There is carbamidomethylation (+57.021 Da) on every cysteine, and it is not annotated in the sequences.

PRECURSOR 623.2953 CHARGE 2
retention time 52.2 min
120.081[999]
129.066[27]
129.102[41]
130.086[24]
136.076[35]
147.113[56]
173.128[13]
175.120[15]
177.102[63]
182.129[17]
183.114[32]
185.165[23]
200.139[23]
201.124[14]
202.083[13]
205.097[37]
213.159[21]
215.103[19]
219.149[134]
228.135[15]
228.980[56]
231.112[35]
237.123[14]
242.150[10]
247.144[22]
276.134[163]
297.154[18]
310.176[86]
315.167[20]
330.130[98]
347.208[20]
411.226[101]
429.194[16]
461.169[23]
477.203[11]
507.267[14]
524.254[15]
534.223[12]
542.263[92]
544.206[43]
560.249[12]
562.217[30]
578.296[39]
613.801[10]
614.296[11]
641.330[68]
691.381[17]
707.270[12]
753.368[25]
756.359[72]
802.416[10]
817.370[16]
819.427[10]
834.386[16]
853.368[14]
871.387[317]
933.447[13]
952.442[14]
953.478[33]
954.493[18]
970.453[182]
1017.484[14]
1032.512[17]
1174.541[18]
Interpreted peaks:
- 147.113: y1
- 310.176: y2
- 411.226: y3
- 542.263: y4
- 641.330: y5
- 756.359: y6
- 871.387: y7
- 970.453: y8
- 1174.541: y10
- 129.066: b2
- 276.134: b3
- 129.102: y1-H2O
- 130.086: y1-NH3
- 524.254: y4-H2O
- 853.368: y7-H2O
- 952.442: y8-H2O
- 614.296: prec-H2O^2
- 177.102: int GF-CO
- 205.097: int GF
- 215.103: int VD
- 219.149: int FV-CO
- 247.144: int FV
- 330.130: int VDD
- 461.169: int DDVM
- 120.081: immonium F
- 136.076: immonium Y
Best candidate: AGFVDDVMTYK (0.99)
Formula: C56H84N12O18S; Monoisotopic mass: 1244.5747 Da; Bond coverage: 10 of 10; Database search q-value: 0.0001; Measured neutral mass: 1244.576 Da; Order not shown by the fragments: none

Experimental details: Recorded for this sample: organism: Metallosphaera javensis; material: whole cells; treatment: none (host monoculture). Peptides were generated by digestion with trypsin. Mass spectrometer Orbitrap Exploris 480, fragmentation HCD.